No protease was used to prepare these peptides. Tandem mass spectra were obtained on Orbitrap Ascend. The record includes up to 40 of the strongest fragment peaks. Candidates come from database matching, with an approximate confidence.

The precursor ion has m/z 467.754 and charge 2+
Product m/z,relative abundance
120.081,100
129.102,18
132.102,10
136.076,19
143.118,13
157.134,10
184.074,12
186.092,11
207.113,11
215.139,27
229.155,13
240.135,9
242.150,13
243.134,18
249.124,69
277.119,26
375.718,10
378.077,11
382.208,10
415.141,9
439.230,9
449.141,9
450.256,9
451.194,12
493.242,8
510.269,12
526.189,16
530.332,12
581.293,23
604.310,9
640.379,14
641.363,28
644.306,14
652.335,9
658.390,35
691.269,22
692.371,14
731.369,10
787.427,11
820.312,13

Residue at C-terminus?
Leucine or isoleucine (L/I)

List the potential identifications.
FEQKAAQL
Reliability: 99%
Other possibilities: -

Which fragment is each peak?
[(132.102, "y1"), (530.332, "y5"), (658.390, "y6"), (787.427, "y7"), (277.119, "b2"), (604.310, "b5"), (242.150, "y2-H2O"), (243.134, "y2-NH3"), (641.363, "y6-NH3"), (249.124, "a2"), (120.081, "immonium F")]

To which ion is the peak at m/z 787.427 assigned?
The ion observed at m/z 787.427 is y7. It represents the last 7 residues (EQKAAQL), charge 1+.

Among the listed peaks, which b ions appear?
b2 and b5.

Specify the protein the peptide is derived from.
Early endosome antigen 1 (EEA1, Q15075), residues 161 to 168.

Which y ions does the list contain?
y1, y5, y6 and y7.